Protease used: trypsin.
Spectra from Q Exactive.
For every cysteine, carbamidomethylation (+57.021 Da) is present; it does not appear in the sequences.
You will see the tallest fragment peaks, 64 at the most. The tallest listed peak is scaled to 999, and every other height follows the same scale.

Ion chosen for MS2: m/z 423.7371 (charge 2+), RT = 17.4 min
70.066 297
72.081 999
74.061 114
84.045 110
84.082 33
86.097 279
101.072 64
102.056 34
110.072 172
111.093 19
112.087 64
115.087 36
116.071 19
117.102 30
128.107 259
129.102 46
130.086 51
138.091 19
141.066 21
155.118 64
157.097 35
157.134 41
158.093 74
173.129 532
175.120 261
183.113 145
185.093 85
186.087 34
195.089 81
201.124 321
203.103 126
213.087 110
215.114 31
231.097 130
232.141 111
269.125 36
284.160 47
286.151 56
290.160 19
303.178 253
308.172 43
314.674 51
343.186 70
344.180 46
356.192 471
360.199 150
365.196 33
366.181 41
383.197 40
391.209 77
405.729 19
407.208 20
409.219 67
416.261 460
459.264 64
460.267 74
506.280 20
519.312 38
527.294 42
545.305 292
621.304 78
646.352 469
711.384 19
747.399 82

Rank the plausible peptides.
VTTEIAGR - 0.99

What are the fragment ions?
ion	m/z
V immonium	72.081
T immonium	74.061
E-H2O immonium	84.045
L/I immonium	86.097
E immonium	102.056
R-NH3 immonium	112.087
y1-NH3	158.093
a2	173.129
y1	175.120
b2-H2O	183.113
internal TT-H2O	185.093
b2	201.124
internal TT	203.103
internal TE-H2O	213.087
y2-NH3	215.114
internal TE	231.097
y2	232.141
b3-H2O	284.160
y3-NH3	286.151
y3	303.178
y6-H2O(2+)	314.674
internal TEI	344.180
y7-H2O(2+)	365.196
y4	416.261
y5-H2O	527.294
y5	545.305
y6	646.352
y7	747.399
Likely co-fragmented peptide: HGLTPDGQVGQR [z=3] - b2 195.089, b3 308.172, y3 360.199, b4 409.219, y4 459.264